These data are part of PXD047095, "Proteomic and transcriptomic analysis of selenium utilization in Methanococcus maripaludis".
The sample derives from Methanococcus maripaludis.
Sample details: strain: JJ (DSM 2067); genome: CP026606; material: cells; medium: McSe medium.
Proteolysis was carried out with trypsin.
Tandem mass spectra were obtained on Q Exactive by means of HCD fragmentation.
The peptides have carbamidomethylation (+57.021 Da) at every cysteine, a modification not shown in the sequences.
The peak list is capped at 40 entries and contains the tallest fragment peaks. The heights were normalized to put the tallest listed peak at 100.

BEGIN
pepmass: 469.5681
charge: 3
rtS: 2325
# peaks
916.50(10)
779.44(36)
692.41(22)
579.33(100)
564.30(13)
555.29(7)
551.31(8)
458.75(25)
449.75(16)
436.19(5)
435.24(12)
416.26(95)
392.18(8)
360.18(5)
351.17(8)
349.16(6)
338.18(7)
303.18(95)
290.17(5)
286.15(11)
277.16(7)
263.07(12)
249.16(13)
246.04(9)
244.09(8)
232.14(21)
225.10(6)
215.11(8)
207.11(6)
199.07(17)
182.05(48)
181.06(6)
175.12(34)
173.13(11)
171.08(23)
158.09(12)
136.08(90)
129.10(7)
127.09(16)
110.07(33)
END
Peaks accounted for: y1 +R (175.12); y2 +G (232.14); y3 +A (303.18); y4 +L (416.26); y5 +Y (579.33); y5++ (290.17); y6 +L (692.41); y7 +S (779.44); y8 +H (916.50); y8++ (458.75); b2 +DM(ox) (263.07); y1-NH3 (158.09); y2-NH3 (215.11); y3-NH3 (286.15); y8-H2O++ (449.75); y10-NH3++ (564.30); b2-CH4SO (199.07); internal-HS (225.10); internal-LY-CO (249.16); internal-LY (277.16); internal-HSL (338.18); imm. H (110.07); imm. Y (136.08)
Best match: DM(ox)GK(carb)HSLYLAGR (90%)
Chemical formula: C59H95N19O19S; Error: +3.7 ppm; Matched intensity: 78%; Neutral mass: 1405.682 Da